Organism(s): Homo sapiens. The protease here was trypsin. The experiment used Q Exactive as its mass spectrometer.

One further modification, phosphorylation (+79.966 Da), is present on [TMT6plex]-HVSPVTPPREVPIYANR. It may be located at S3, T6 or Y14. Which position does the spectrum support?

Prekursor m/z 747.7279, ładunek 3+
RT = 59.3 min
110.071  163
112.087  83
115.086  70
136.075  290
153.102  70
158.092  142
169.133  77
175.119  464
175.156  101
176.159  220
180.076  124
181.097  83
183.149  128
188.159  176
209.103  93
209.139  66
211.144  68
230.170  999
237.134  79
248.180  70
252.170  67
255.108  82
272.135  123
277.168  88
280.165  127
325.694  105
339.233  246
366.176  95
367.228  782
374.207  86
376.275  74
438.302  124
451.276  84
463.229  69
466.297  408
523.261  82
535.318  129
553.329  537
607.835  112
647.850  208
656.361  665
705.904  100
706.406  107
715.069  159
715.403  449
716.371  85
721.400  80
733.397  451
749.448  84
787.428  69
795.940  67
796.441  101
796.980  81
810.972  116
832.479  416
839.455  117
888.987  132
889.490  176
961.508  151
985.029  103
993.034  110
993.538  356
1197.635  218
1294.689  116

b3^2+ at 277.168, b4^2+ at 325.694 and b3 at 553.329 can be explained by T6 but not by S3. On the basis of y10^2+ at 607.835, y6 at 733.397 and y8 at 961.508, the site that fits is T6, not Y14. The site is T6, that is, [TMT6plex]-HVSPVT[Phospho]PPREVPIYANR.

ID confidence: 0.99
Peak identities:
  110.071 imm(H)
  112.087 imm(R-NH3)
  136.075 imm(Y)
  158.092 y1-NH3
  175.119 y1
  183.149 int PI-CO
  211.144 int PI
  230.170 cleaved tag
  272.135 y2-NH3
  277.168 b3^2+
  325.694 b4^2+
  339.233 a1
  367.228 b1
  374.207 int PIY
  438.302 a2
  466.297 b2
  523.261 y4
  535.318 b3-H2O
  553.329 b3
  607.835 y10^2+
  647.850 y11-NH3^2+
  656.361 y11^2+
  705.904 b11-H3PO4^2+
  706.406 b11-H3PO4^2+ M+1
  715.069 precursor-H3PO4^3+
  716.371 y6-NH3
  733.397 y6
  749.448 b5
  795.940 y14-H3PO4^2+
  796.441 y14-H3PO4^2+ M+1
  810.972 b13-H3PO4^2+
  839.455 y15-H3PO4^2+
  888.987 y16-H3PO4^2+
  889.490 y16-H3PO4^2+ M+1
  961.508 y8
  1197.635 y10-NH3
  1294.689 y11-NH3